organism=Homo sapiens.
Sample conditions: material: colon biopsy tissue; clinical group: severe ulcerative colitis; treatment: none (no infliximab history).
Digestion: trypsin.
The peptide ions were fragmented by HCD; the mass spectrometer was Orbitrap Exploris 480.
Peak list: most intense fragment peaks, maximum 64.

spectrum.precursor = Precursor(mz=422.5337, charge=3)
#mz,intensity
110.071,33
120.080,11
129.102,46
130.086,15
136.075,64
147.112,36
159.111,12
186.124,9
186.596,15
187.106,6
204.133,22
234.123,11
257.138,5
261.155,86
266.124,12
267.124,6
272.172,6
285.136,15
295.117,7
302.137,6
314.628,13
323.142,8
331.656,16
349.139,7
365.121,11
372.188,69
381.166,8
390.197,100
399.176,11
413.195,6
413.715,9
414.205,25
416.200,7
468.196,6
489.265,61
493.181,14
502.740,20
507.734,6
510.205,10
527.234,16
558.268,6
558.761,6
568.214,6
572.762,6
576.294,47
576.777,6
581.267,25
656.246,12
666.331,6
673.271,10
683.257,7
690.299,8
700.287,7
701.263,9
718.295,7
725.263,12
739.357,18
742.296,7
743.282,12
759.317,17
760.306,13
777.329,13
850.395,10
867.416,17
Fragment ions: 147.112 -> y1, 204.133 -> y2, 261.155 -> y3, 390.197 -> y4, 489.265 -> y5, 576.294 -> y6, 739.357 -> y7, 867.416 -> y8, 502.740 -> y9²⁺, 399.176 -> b3, 527.234 -> b4, 690.299 -> b5, 777.329 -> b6, 129.102 -> y1-H2O, 130.086 -> y1-NH3, 186.124 -> y2-H2O, 187.106 -> y2-NH3, 372.188 -> y4-H2O, 186.596 -> y4-H2O²⁺, 850.395 -> y8-NH3, 381.166 -> b3-H2O, 510.205 -> b4-NH3, 673.271 -> b5-NH3, 759.317 -> b6-H2O, 760.306 -> b6-NH3, 234.123 -> a2, 266.124 -> int(HQ), 110.071 -> Imm-H, 120.080 -> Imm-F, 136.075 -> Imm-Y
Match: NFHQYSVEGGK
Match probability: 99%
Runners-up: none in contention
Calculated monoisotopic mass: 1264.5836 Da; Mass error: -3.5 ppm; Bond coverage: 9 of 10; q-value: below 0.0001; Protein: Protein S100-A14 (S100A14, Q9HCY8); Species: Homo sapiens; Order not fixed by the main ion series: N1-F2